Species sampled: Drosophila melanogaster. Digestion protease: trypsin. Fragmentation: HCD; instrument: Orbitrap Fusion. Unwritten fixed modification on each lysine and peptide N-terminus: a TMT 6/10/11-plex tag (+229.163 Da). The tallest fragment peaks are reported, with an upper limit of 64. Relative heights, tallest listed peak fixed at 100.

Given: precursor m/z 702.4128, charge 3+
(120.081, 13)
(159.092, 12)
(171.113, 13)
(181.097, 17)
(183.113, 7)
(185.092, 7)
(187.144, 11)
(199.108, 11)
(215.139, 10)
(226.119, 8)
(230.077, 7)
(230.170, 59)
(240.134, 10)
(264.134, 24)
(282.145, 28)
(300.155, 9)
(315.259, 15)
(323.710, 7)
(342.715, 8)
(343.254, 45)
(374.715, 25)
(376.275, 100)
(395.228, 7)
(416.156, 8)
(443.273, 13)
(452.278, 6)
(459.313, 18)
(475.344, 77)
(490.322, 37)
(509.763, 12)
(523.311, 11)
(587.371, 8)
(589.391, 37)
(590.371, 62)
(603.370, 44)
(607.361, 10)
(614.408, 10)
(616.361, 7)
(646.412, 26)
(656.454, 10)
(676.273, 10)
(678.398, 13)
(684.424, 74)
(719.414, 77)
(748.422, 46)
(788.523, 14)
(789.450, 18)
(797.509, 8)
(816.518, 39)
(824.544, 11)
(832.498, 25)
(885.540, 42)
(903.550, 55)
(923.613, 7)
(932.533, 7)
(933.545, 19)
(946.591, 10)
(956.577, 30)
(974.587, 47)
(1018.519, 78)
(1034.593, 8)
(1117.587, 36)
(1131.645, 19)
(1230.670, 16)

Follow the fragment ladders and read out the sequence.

Neutral precursor mass: 2104.217 Da, from m/z 702.4128 at charge 3+.

With water plus a proton (19.018) as the starting point, the y ladder from the C-terminus reads:
y1 376.275: +357.257 = K(+229.16)
y2 475.344: +99.069 = V
y3 590.371: +115.027 = D
y4 719.414: +129.043 = E
y5 832.498: +113.084 = L/I
y6 933.545: +101.047 = T
y7 1034.593: +101.048 = T
y8 1131.645: +97.052 = P
From the last y ion up to MH+: 973.58 = a gap, left open

We read the b series from the N-terminus, starting from a proton (1.007):
b1 343.254: +342.247 = L/I with the terminal +229.16
b2 490.322: +147.068 = F
b3 589.391: +99.069 = V
b4 646.412: +57.021 = G
b6 816.518: +170.106 = a gap, perhaps A + V, or G + L/I
b7 903.550: +87.032 = S
b8 974.587: +71.037 = A

Sequence with mass gaps: LFVG<170.106>SAPTTLEDVK. Leu and Ile weigh the same, so both are written L.

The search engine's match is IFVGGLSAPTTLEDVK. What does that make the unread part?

The gap of 170.106 is GL, calculated 170.106.
Its calculated mass is 2104.219 Da, and the precursor gives 2104.217.

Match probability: 99%
Peaks accounted for: {"y1": 376.275, "y2": 475.344, "y4": 719.414, "y3": 590.371, "cleaved tag": 230.170, "b7": 903.550, "b8": 974.587, "b1": 343.254, "b7-H2O": 885.540, "b6": 816.518, "b3": 589.391, "b2": 490.322, "b8-H2O": 956.577, "internal PTT-H2O": 282.145, "b4": 646.412, "y5": 832.498, "y6": 933.545, "y8": 1131.645, "internal PT-H2O": 181.097, "a1": 315.259, "a6": 788.523, "immonium F": 120.081, "internal GL": 171.113, "internal PT": 199.108, "internal TL-CO": 187.144, "a8": 946.591, "internal TL": 215.139, "internal PTT": 300.155, "y7": 1034.593}